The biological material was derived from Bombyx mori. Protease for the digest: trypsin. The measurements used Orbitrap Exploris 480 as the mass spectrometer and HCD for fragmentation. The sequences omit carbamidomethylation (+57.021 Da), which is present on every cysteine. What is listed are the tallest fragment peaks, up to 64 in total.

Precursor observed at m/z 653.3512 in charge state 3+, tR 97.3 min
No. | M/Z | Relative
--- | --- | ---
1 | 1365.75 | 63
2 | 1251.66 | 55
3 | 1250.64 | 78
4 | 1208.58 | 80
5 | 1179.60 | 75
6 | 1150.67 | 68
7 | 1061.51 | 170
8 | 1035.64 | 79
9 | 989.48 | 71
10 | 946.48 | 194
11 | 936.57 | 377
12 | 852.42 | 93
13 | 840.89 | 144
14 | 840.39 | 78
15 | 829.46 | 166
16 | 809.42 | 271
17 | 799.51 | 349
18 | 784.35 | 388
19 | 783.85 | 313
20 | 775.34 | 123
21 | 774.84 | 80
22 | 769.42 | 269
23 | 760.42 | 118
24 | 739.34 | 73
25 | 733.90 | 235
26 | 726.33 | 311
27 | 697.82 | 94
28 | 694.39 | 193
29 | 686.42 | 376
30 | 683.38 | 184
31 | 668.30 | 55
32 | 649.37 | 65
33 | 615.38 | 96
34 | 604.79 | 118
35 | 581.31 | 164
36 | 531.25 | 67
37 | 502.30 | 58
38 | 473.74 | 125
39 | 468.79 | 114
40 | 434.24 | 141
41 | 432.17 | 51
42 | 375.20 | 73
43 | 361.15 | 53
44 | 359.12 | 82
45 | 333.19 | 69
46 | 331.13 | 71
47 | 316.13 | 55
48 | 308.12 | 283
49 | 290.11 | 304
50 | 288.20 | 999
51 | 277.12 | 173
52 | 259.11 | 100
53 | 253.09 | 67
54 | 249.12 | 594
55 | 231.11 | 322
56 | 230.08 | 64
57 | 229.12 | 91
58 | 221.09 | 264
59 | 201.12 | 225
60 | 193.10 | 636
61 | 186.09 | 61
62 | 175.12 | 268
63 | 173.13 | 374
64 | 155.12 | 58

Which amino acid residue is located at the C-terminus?
R = arginine.

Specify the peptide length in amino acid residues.
It has 19 residues.

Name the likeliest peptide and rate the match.
GYSIATGGTDVHLALVDLR
Reliability: high
Competing matches: none found

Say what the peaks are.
{"288.20": "y2+", "193.10": "a2+", "936.57": "y8+", "686.42": "y6+", "173.13": "int. SI-CO", "799.51": "y7+", "290.11": "b3-H2O+", "308.12": "b3+", "769.42": "y15++", "175.12": "y1+", "221.09": "b2+", "733.90": "y14++", "201.12": "int. SI", "683.38": "y13++", "760.42": "y15-H2O++", "468.79": "y8++", "615.38": "y5+", "229.12": "int. DL", "1035.64": "y9+", "331.13": "int. GGTD", "1150.67": "y10+", "1365.75": "y13+", "502.30": "y4+"}
Probably mixed in: EFLDGGEFDHDLFTSAR/3 at m/z 652.63, with b2+ 277.12, y3+ 333.19, y4+ 434.24, y5+ 581.31, y6+ 694.39, y7+ 809.42, y8+ 946.48, y9+ 1061.51, y10+ 1208.58